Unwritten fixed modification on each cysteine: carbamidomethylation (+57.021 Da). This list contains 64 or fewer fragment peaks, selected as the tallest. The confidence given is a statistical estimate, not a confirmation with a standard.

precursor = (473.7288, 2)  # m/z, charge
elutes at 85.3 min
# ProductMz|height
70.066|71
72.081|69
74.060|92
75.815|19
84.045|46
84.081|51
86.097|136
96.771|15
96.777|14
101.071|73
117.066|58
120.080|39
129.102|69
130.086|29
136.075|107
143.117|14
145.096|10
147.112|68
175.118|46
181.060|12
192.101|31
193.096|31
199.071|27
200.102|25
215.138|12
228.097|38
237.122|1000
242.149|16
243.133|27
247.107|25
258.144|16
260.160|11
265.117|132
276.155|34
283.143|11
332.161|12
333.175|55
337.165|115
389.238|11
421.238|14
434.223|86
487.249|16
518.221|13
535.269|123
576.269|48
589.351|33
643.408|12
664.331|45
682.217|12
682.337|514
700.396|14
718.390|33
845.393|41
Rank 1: TYFTTGEK
Confidence: confident, 99%
Molecular formula: C43H63N9O15
Calculated monoisotopic mass: 945.4444 Da
Share of listed intensity explained: 70%
Bond coverage: 7 of 7
Precursor neutral mass: 945.443 Da
Explained peaks: 74.060 -> a1 | 84.045 -> imm(E-H2O) | 84.081 -> imm(K-NH3) | 120.080 -> imm(F) | 129.102 -> y1-H2O | 130.086 -> y1-NH3 | 136.075 -> imm(Y) | 147.112 -> y1 | 237.122 -> a2 | 247.107 -> b2-H2O | 258.144 -> y2-H2O | 265.117 -> b2 | 276.155 -> y2 | 333.175 -> y3 | 434.223 -> y4 | 535.269 -> y5 | 664.331 -> y6-H2O | 682.337 -> y6 | 845.393 -> y7

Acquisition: Sample details: organism: Synechococcus; treatment: cyanophage infection. Digestion was done with trypsin. Instrument: Q Exactive; fragmentation: HCD.